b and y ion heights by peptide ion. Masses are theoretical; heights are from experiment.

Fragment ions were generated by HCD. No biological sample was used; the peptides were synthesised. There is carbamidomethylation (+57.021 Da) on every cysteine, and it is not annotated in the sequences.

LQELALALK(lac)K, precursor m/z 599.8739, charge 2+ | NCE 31
147.113, int 19 [y1]; 242.150, int 100 [b2]; 347.229, int 55 [y2]; 371.193, int 51 [b3]; 414.781, int 2 [y7++];
460.313, int 46 [y3]; 484.277, int 9 [b4]; 531.350, int 42 [y4]; 543.332, int 1 [y9++]; 555.314, int 9 [b5];
644.434, int 52 [y5]; 715.471, int 59 [y6]; 739.435, int 3 [b7]; 828.555, int 17 [y7]; 957.598, int 62 [y8];
1085.656, int 7 [y9]

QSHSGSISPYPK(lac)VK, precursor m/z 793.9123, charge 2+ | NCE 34
147.113, int 20 [y1]; 246.181, int 11 [y2]; 353.157, int 11 [b3]; 446.297, int 14 [y3]; 543.350, int 100 [y4];
584.242, int 6 [b6]; 686.367, int 22 [y12++]; 784.358, int 8 [b8]; 803.466, int 39 [y6]; 890.498, int 40 [y7];
1003.582, int 12 [y8]; 1044.474, int 11 [b10]; 1147.636, int 22 [y10]; 1234.668, int 46 [y11]

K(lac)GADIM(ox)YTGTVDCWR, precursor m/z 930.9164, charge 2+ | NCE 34
175.119, int 40 [y1]; 258.145, int 48 [b2]; 329.182, int 84 [b3]; 361.198, int 9 [y2]; 444.209, int 100 [b4];
557.293, int 8 [b5]; 704.328, int 6 [b6]; 893.393, int 16 [y7]; 968.439, int 3 [b8]; 1660.709, int 5 [y14]

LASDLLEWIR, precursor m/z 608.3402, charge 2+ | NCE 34
175.119, int 41 [y1]; 185.128, int 37 [b2]; 288.203, int 10 [y2]; 387.187, int 14 [b4]; 474.282, int 23 [y3];
603.325, int 36 [y4]; 716.409, int 44 [y5]; 742.398, int 35 [b7]; 944.520, int 20 [y7]; 1031.552, int 100 [y8];
1102.589, int 35 [y9]

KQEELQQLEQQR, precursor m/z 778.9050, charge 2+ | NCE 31
175.119, int 100 [y1]; 257.161, int 8 [b2]; 303.178, int 18 [y2]; 378.698, int 7 [b6++]; 386.203, int 25 [b3];
431.236, int 34 [y3]; 465.244, int 6 [y7++]; 515.246, int 15 [b4]; 521.786, int 1 [y8++]; 560.279, int 46 [y4];
673.363, int 37 [y5]; 714.857, int 3 [y11++]; 756.389, int 5 [b6]; 801.421, int 34 [y6]; 884.447, int 22 [b7];
929.480, int 61 [y7]; 997.531, int 4 [b8]; 1042.564, int 32 [y8]; 1126.574, int 7 [b9]; 1171.607, int 56 [y9];
1254.632, int 4 [b10]; 1300.649, int 86 [y10]; 1382.691, int 1 [b11]; 1428.708, int 26 [y11]

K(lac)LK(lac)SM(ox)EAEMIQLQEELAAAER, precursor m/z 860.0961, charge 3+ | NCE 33
175.119, int 54 [y1]; 188.103, int 3 [y3++]; 304.162, int 18 [y2]; 314.207, int 14 [b2]; 375.199, int 34 [y3];
439.220, int 23 [b6++]; 446.236, int 56 [y4]; 474.739, int 42 [b7++]; 514.324, int 28 [b3]; 517.273, int 56 [y5];
539.260, int 34 [b8++]; 601.356, int 10 [b4]; 604.781, int 6 [b9++]; 629.325, int 5 [y11++]; 630.357, int 40 [y6];
661.323, int 9 [b10++]; 748.391, int 6 [b5]; 759.400, int 50 [y7]; 877.434, int 24 [b6]; 888.442, int 96 [y8];
948.471, int 21 [b7]; 1016.501, int 100 [y9]; 1077.513, int 79 [b8]; 1129.585, int 84 [y10]; 1208.554, int 40 [b9];
1257.643, int 54 [y11]; 1321.638, int 12 [b10]; 1370.727, int 9 [y12]

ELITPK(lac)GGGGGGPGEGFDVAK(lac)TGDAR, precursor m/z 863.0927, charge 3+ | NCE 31
175.119, int 29 [y1]; 243.134, int 62 [b2]; 246.156, int 91 [y2]; 356.218, int 28 [b3]; 360.188, int 9 [y6++];
361.183, int 6 [y3]; 395.706, int 1 [y7++]; 418.204, int 44 [y4]; 445.241, int 4 [y8++]; 457.266, int 35 [b4];
463.253, int 1 [b9++]; 519.252, int 75 [y5]; 548.785, int 2 [b12++]; 554.318, int 2 [b5]; 576.288, int 2 [y10++];
690.344, int 1 [b15++]; 719.368, int 62 [y6]; 746.357, int 13 [y14++]; 754.435, int 12 [b6]; 774.868, int 1 [y15++];
790.405, int 100 [y7]; 811.456, int 5 [b7]; 849.902, int 1 [b18++]; 860.400, int 2 [y18++]; 868.477, int 3 [b8];
889.474, int 42 [y8]; 925.499, int 6 [b9]; 982.520, int 8 [b10]; 1004.501, int 69 [y9]; 1039.542, int 6 [b11];
1066.006, int 24 [y22++]; 1096.563, int 28 [b12]; 1116.530, int 2 [y23++]; 1151.569, int 9 [y10]; 1208.591, int 41 [y11];
1250.638, int 8 [b14]; 1337.633, int 7 [y12]; 1379.680, int 5 [b15]; 1394.655, int 3 [y13]; 1436.702, int 2 [b16];
1491.707, int 4 [y14]; 1548.729, int 2 [y15]; 1583.770, int 2 [b17]; 1719.793, int 1 [y18]; 1776.815, int 2 [y19];
1833.836, int 2 [y20]

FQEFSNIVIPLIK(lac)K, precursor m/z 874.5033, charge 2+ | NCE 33
147.113, int 5 [y1]; 276.134, int 40 [b2]; 347.229, int 37 [y2]; 405.177, int 26 [b3]; 460.313, int 18 [y3];
573.397, int 2 [y4]; 670.450, int 100 [y5]; 783.534, int 19 [y6]; 866.404, int 4 [b7]; 882.602, int 20 [y7];
965.473, int 2 [b8]; 995.686, int 6 [y8]; 1109.729, int 5 [y9]; 1196.761, int 9 [y10]; 1343.830, int 6 [y11];
1472.872, int 3 [y12]

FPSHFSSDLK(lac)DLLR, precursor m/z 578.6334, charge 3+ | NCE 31
175.119, int 26 [y1]; 245.128, int 3 [b2]; 288.203, int 20 [y2]; 401.287, int 16 [y3]; 415.261, int 6 [y6++];
453.193, int 11 [b8++]; 469.219, int 5 [b4]; 509.735, int 4 [b9++]; 516.314, int 100 [y4]; 616.288, int 7 [b5];
703.320, int 7 [b6]; 716.430, int 82 [y5]; 793.912, int 5 [y13++]; 829.514, int 22 [y6]; 905.379, int 29 [b8];
944.541, int 7 [y7]; 1018.463, int 16 [b9]

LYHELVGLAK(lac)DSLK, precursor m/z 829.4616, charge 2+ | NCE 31
147.113, int 88 [y1]; 260.197, int 9 [y2]; 347.229, int 22 [y3]; 414.214, int 82 [b3]; 462.256, int 35 [y4];
463.261, int 10 [b8++]; 543.256, int 100 [b4]; 656.340, int 45 [b5]; 656.351, int 45 [b11++]; 662.372, int 7 [y5];
691.388, int 45 [y12++]; 733.409, int 32 [y6]; 755.409, int 34 [b6]; 756.409, int 5 [b13++]; 772.920, int 15 [y13++];
812.430, int 25 [b7]; 846.493, int 23 [y7]; 903.515, int 98 [y8]; 925.514, int 1 [b8]; 996.551, int 1 [b9];
1002.583, int 59 [y9]; 1115.667, int 43 [y10]; 1244.710, int 41 [y11]; 1381.769, int 5 [y12]; 1398.726, int 3 [b12]

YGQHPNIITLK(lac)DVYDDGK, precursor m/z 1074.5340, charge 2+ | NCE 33
147.113, int 24 [y1]; 204.134, int 68 [y2]; 221.092, int 7 [b2]; 319.161, int 71 [y3]; 349.151, int 21 [b3];
434.188, int 59 [y4]; 486.210, int 100 [b4]; 512.764, int 4 [b9++]; 583.262, int 8 [b5]; 597.251, int 71 [y5];
696.320, int 41 [y6]; 697.305, int 29 [b6]; 726.878, int 9 [b12++]; 810.389, int 36 [b7]; 811.347, int 38 [y7];
900.462, int 10 [y15++]; 923.473, int 40 [b8]; 1011.463, int 34 [y8]; 1024.521, int 17 [b9]; 1124.547, int 18 [y9];
1137.605, int 23 [b10]; 1225.595, int 42 [y10]; 1337.721, int 12 [b11]; 1338.679, int 23 [y11]; 1451.763, int 8 [y12];
1452.748, int 35 [b12]; 1551.817, int 9 [b13]; 1565.806, int 6 [y13]; 1662.859, int 58 [y14]